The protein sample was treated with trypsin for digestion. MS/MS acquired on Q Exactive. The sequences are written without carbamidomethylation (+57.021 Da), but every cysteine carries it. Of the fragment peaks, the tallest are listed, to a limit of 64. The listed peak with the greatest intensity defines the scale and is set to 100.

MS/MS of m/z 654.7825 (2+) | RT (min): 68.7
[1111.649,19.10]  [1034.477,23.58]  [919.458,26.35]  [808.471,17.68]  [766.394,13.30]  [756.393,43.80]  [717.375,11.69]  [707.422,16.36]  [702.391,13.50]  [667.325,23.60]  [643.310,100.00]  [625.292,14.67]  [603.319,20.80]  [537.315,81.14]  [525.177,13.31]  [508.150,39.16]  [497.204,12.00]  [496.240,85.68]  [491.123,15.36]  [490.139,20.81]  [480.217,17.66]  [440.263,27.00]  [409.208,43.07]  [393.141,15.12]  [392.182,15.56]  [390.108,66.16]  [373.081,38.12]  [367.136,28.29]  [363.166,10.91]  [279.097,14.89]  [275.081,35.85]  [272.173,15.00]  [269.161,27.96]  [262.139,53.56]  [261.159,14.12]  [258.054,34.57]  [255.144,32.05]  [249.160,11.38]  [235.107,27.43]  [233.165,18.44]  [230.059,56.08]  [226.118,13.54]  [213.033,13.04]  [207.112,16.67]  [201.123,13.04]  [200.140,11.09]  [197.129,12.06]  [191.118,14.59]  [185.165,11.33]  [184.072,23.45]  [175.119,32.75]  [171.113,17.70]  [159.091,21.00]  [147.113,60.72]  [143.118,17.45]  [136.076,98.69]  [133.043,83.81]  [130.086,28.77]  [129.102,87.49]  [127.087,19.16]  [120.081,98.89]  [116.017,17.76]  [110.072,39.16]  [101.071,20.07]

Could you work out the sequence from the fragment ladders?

At charge 2+, a precursor m/z of 654.7825 gives a neutral mass of 1307.550 Da.

The y series is read from the C-terminus and starts from water plus a proton (19.018):
y1 147.113: +128.095 = K
y2 262.139: +115.026 = D
y3 409.208: +147.069 = F
y4 496.240: +87.032 = S
y5 643.310: +147.070 = F
y6 756.393: +113.083 = L/I
y7 919.458: +163.065 = Y
y8 1034.477: +115.019 = D
Spacing between the final y ion and MH+: 274.08 = a gap, perhaps C(+57.02) + N

b ions in order from the N-terminus, measured from a proton (1.007):
b2 275.081: +274.074 = a gap, perhaps C(+57.02) + N
b3 390.108: +115.027 = D

From these steps alone: [274.074]DYLFSFDK. L stands for leucine or isoleucine, which have the same mass.

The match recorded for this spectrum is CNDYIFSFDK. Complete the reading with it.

The gap of 274.074 is C(cam)N, calculated 274.074.
Its calculated mass is 1307.549 Da, and the precursor gives 1307.550.

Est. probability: 0.99
Annotated peaks:
  120.081 imm. F
  129.102 y1-H2O
  130.086 y1-NH3
  133.043 a1
  136.076 imm. Y
  147.113 y1
  207.112 int. FS-CO
  233.165 int. IF-CO
  235.107 int. FS
  258.054 b2-NH3
  261.159 int. IF
  262.139 y2
  275.081 b2
  279.097 int. DY
  373.081 b3-NH3
  390.108 b3
  392.182 y3-NH3
  393.141 int. NDY
  409.208 y3
  496.240 y4
  497.204 int. FSFD
  625.292 y5-H2O
  643.310 y5
  756.393 y6
  919.458 y7
  1034.477 y8